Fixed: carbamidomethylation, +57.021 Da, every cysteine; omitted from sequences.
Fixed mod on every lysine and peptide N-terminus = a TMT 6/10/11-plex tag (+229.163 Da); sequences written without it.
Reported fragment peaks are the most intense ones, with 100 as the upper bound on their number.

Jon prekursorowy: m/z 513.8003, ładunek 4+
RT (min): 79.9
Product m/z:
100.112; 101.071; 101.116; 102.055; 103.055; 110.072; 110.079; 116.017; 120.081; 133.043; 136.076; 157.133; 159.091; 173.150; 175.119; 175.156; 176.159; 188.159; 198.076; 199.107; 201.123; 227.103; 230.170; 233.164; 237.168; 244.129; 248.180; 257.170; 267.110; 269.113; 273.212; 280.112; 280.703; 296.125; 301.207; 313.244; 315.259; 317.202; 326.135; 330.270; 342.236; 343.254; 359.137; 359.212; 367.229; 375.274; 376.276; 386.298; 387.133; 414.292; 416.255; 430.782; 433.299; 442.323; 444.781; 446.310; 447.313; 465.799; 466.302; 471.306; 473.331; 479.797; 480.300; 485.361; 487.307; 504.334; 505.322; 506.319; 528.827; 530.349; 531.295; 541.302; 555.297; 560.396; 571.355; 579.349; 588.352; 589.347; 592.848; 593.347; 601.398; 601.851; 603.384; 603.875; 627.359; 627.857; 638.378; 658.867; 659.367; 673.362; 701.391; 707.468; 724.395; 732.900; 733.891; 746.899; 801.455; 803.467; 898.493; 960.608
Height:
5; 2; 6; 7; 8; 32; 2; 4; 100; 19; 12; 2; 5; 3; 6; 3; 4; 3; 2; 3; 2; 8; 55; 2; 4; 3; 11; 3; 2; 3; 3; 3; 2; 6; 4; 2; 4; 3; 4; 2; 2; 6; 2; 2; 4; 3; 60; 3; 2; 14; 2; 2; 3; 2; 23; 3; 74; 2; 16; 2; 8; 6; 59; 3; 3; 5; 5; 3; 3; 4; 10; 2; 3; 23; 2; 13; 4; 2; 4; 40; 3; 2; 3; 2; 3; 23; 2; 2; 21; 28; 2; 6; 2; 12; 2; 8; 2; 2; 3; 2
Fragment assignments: 376.276 (y1 +K), 447.313 (y2 +A), 560.396 (y3 +L), 280.703 (y3^2), 707.468 (y4 +F), 317.202 (b1 +S), 531.295 (b3 +VD), 444.781 (b4^2 +K), 480.300 (b5^2 +A), 528.827 (b6^2 +P), 593.347 (b7^2 +E), 673.362 (b8^2 +C), 746.899 (b9^2 +F), 199.107 (internal PE-CO), 227.103 (internal PE), 387.133 (internal PEC), 102.055 (imm(E)), 120.081 (imm(F)), 133.043 (imm(C(cam))), 230.170 (cleaved tag)
Putative peptide: SVDKAPECFLAK 0.99
Mods: only the fixed ones; Error: +1.3 ppm; Intensity explained: 59%; Backbone bonds with an ion: 10 of 11; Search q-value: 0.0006

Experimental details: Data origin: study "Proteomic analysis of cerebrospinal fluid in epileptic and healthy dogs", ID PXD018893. Species: Canis lupus familiaris. Conditions of this sample: material: cerebrospinal fluid. Digestion of the proteins employed trypsin. The instrument used was Q Exactive Plus.